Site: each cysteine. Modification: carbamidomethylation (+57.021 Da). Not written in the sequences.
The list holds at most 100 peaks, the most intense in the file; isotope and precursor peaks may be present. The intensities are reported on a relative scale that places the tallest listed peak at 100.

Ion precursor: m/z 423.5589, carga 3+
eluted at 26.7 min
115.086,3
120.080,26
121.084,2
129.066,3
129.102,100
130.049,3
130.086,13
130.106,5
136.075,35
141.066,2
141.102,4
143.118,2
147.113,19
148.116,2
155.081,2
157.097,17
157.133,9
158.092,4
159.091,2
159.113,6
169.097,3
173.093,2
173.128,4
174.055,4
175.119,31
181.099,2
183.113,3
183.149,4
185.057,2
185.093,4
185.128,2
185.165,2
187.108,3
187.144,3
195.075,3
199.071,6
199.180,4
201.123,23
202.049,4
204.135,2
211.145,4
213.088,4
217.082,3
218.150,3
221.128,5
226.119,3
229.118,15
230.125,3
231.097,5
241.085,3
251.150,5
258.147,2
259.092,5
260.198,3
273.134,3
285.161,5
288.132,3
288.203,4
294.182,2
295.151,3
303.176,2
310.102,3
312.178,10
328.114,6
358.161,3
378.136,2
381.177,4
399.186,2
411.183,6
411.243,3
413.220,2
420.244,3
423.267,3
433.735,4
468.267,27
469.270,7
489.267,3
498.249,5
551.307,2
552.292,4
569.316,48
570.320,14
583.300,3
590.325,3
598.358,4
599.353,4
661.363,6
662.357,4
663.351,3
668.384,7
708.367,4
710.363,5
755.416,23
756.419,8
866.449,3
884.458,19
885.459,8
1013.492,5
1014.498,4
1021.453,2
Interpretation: GVVEESVTGVHR 99%
PTMs: none | Formula: C53H89N17O19 | Calculated monoisotopic mass: 1267.6521 Da | Matched intensity: 61% | Bonds covered: 10 of 11 | Measured neutral mass: 1267.655 Da | Stretches of unproven order: G1-V2
Marked peaks:
129.102: a2
569.316: y5
175.119: y1
468.267: y4
755.416: y7
201.123: internal VT
884.458: y8
157.097: b2
229.118: internal VE
570.320: y5 iso1
312.178: y2
885.459: y8 iso1
756.419: y7 iso1
469.270: y4 iso1
668.384: y6
159.113: internal SV-28
199.071: internal ES-18
498.249: y9-18(2+)
285.161: y5(2+)
231.097: internal EE-28
130.106: a2 iso1
259.092: internal EE
1013.492: y9
552.292: y5-17
173.128: internal VT-28
1014.498: y9 iso1
158.092: y1-17
295.151: y2-17
187.108: internal SV
866.449: y8-18
411.243: y3
183.113: internal VT-18
169.097: internal SV-18
358.161: internal VEE
217.082: internal ES
551.307: y5-18
258.147: internal VTG

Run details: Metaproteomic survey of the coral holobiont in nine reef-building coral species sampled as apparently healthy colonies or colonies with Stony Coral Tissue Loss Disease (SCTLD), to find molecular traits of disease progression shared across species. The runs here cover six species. Sample conditions: organism: Meandrina meandrites; material: coral nubbin (tissue with skeleton). The digesting enzyme was trypsin. These spectra were measured on Orbitrap Fusion Lumos.